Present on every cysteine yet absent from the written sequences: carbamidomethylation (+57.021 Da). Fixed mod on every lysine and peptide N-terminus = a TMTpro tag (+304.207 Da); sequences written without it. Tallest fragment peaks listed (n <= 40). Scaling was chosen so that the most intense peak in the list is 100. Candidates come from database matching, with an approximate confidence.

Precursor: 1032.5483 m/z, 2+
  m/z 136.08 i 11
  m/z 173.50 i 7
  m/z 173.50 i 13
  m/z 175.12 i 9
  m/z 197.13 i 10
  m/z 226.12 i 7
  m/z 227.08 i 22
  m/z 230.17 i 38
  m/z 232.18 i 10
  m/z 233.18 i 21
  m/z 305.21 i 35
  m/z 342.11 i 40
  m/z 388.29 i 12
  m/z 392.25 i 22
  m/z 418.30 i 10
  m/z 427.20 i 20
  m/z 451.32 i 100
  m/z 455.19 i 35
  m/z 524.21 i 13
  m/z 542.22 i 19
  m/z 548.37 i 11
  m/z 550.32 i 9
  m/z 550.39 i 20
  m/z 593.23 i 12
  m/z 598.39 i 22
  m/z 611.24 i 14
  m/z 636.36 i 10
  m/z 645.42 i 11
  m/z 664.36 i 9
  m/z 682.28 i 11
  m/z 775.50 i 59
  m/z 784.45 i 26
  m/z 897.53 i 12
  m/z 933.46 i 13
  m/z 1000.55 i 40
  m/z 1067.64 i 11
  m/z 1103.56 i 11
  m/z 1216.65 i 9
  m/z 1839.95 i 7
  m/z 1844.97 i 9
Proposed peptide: SGTNM[Oxidation]GEGLLGEFK, very strong
Chemical formula: C77[13C]14H148N18[15N]4O29S
Stretches of unproven order: G2-T3, M5-E7, G8-L9, G11-E12
Fragment assignments:
  m/z 136.08 i 11 annotation ?
  m/z 173.50 i 7 annotation ?
  m/z 173.50 i 13 annotation ?
  m/z 175.12 i 9 annotation ?
  m/z 197.13 i 10 annotation ?
  m/z 226.12 i 7 annotation ?
  m/z 227.08 i 22 annotation ?
  m/z 230.17 i 38 annotation ?
  m/z 232.18 i 10 annotation ?
  m/z 233.18 i 21 annotation ?
  m/z 305.21 i 35 annotation tag ion
  m/z 342.11 i 40 annotation ?
  m/z 388.29 i 12 annotation ?
  m/z 392.25 i 22 annotation b1+
  m/z 418.30 i 10 annotation ?
  m/z 427.20 i 20 annotation ?
  m/z 451.32 i 100 annotation y1+
  m/z 455.19 i 35 annotation ?
  m/z 524.21 i 13 annotation ?
  m/z 542.22 i 19 annotation ?
  m/z 548.37 i 11 annotation ?
  m/z 550.32 i 9 annotation b3+
  m/z 550.39 i 20 annotation ?
  m/z 593.23 i 12 annotation ?
  m/z 598.39 i 22 annotation y2+
  m/z 611.24 i 14 annotation ?
  m/z 636.36 i 10 annotation a4+
  m/z 645.42 i 11 annotation ?
  m/z 664.36 i 9 annotation b4+
  m/z 682.28 i 11 annotation ?
  m/z 775.50 i 59 annotation ?
  m/z 784.45 i 26 annotation y4+
  m/z 897.53 i 12 annotation y5+
  m/z 933.46 i 13 annotation b7-CH4SO+
  m/z 1000.55 i 40 annotation p-CH4SO++
  m/z 1067.64 i 11 annotation y7+
  m/z 1103.56 i 11 annotation b9-CH4SO+
  m/z 1216.65 i 9 annotation b10-CH4SO+
  m/z 1839.95 i 7 annotation ?
  m/z 1844.97 i 9 annotation ?

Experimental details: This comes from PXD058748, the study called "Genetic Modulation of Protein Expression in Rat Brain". Origin (species): Rattus norvegicus. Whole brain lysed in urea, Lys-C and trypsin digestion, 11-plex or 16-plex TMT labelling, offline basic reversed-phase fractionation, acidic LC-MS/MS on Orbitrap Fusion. The sample: material: whole brain. The protease used was trypsin. Measured on Orbitrap Fusion (HCD).